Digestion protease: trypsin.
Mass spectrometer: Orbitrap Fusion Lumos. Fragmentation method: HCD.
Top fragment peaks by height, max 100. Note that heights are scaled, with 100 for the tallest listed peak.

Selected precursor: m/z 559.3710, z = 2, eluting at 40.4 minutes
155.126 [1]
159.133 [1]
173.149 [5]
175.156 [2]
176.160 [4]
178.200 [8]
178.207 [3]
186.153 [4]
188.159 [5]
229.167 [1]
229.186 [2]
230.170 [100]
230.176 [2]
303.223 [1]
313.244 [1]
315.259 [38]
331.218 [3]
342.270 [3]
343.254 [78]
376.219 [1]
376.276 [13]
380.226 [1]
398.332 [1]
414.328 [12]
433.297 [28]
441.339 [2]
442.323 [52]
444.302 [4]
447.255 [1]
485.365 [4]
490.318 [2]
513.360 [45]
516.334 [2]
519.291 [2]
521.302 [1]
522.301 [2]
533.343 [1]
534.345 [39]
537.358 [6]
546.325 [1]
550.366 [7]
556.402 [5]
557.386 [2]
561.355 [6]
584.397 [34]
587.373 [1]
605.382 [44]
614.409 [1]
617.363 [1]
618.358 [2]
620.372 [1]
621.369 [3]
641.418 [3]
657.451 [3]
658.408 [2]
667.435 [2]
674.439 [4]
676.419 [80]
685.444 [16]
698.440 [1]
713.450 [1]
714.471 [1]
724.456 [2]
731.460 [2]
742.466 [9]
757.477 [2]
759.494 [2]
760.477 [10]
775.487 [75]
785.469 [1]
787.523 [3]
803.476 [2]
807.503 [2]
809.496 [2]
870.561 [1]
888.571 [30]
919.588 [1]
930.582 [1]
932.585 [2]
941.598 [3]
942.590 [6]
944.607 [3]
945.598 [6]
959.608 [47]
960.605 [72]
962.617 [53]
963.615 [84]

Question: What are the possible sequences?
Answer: [+229.1629]-LVAATGK[+229.1629], probability 99%

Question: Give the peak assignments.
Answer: cleaved tag 230.170, a1 315.259, b1 343.254, y1 376.276, a2 414.328, y2 433.297, b2 442.323, a3 485.365, b3 513.360, y3-H2O 516.334, y3 534.345, precursor-H2O++ 550.366, a4 556.402, b4 584.397, y4-H2O 587.373, y4 605.382, a5 657.451, y5-H2O 658.408, b5-H2O 667.435, y5 676.419, b5 685.444, a6 714.471, b6-H2O 724.456, b6 742.466, y6-H2O 757.477, y6 775.487

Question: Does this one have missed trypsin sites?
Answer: Count: 0.

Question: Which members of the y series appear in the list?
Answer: y1, y2, y3, y4, y5 and y6.

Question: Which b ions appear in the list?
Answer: b1, b2, b3, b4, b5 and b6.